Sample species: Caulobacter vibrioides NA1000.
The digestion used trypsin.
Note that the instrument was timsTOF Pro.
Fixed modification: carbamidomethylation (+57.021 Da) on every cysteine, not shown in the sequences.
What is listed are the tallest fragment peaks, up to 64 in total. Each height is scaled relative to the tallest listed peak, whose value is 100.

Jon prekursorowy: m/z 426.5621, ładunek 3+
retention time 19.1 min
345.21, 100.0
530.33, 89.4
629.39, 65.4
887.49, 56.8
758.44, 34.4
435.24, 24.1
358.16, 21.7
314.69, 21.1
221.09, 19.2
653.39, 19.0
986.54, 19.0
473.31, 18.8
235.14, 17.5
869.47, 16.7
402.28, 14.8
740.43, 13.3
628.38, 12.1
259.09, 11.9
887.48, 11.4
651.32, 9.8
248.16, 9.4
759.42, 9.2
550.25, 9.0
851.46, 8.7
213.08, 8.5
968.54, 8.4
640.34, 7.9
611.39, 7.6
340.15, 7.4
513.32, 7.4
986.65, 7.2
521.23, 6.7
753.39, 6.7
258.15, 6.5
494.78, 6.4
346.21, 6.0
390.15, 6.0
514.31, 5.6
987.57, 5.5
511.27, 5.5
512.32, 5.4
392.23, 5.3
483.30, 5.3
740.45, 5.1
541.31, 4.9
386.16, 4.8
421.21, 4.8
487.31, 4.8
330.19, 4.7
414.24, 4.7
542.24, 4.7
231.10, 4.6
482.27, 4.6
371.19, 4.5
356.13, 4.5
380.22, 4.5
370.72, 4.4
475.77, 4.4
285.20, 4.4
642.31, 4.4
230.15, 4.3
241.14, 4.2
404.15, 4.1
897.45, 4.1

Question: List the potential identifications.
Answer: AGYVEEVGKPTK
Confidence: very high, 99%
Lower-ranked matches: nothing close

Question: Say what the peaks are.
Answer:
m/z 248.16: y2
m/z 345.21: y3
m/z 473.31: y4
m/z 530.33: y5
m/z 629.39: y6
m/z 758.44: y7
m/z 887.48: y8
m/z 986.54: y9
m/z 230.15: y2-H2O
m/z 512.32: y5-H2O
m/z 611.39: y6-H2O
m/z 740.43: y7-H2O
m/z 370.72: y7-H2O 2+
m/z 869.47: y8-H2O
m/z 435.24: y8-H2O 2+
m/z 968.54: y9-H2O
m/z 221.09: int GY
m/z 231.10: int EE-CO
m/z 259.09: int EE

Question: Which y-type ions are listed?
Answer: y2, y3, y4, y5, y6, y7, y8 and y9.